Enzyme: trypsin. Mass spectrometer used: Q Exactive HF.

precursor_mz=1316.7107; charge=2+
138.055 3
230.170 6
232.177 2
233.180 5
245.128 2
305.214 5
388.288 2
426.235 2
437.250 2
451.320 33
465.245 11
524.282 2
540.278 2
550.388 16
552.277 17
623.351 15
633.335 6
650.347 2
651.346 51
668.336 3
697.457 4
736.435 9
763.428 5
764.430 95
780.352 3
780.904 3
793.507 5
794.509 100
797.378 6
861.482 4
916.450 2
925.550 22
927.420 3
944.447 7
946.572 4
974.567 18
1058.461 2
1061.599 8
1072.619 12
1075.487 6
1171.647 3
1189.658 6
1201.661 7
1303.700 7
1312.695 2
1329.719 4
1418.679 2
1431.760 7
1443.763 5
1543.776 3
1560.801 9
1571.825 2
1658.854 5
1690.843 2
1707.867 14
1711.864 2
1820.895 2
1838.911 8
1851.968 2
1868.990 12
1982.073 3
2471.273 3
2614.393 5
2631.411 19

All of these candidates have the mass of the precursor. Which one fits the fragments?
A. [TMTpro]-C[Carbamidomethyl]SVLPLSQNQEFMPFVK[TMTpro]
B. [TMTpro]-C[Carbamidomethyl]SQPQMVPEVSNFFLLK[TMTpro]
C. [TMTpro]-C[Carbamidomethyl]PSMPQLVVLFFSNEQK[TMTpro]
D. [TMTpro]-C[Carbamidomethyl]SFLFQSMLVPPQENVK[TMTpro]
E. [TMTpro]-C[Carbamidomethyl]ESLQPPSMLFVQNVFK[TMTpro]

A, which is [TMTpro]-C[Carbamidomethyl]SVLPLSQNQEFMPFVK[TMTpro].

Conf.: high, 99%
Fragment ions: 245.13 = PF internal | 305.21 = whole tag | 426.24 = PLSQ internal | 437.25 = a1 | 451.32 = y1 | 465.25 = b1 | 524.28 = a2 | 540.28 = PLSQN internal | 550.39 = y2 | 552.28 = b2 | 623.35 = a3 | 633.34 = b3-H2O | 651.35 = b3 | 668.34 = PLSQNQ internal | 697.46 = y3 | 736.44 = a4 | 764.43 = b4 | 794.51 = y4 | 861.48 = b5 | 925.55 = y5 | 946.57 = a6 | 974.57 = b6 | 1061.60 = b7 | 1072.62 = y6 | 1171.65 = b8-H2O | 1189.66 = b8 | 1201.66 = y7 | 1303.70 = b9 | 1312.70 = y8-NH3 | 1329.72 = y8 | 1431.76 = b10 | 1443.76 = y9 | 1543.78 = b11-NH3 | 1560.80 = b11 | 1571.83 = y10 | 1658.85 = y11 | 1690.84 = b12-NH3 | 1707.87 = b12 | 1820.90 = b13-H2O | 1838.91 = b13 | 1851.97 = y13-NH3 | 1868.99 = y13 | 1982.07 = y14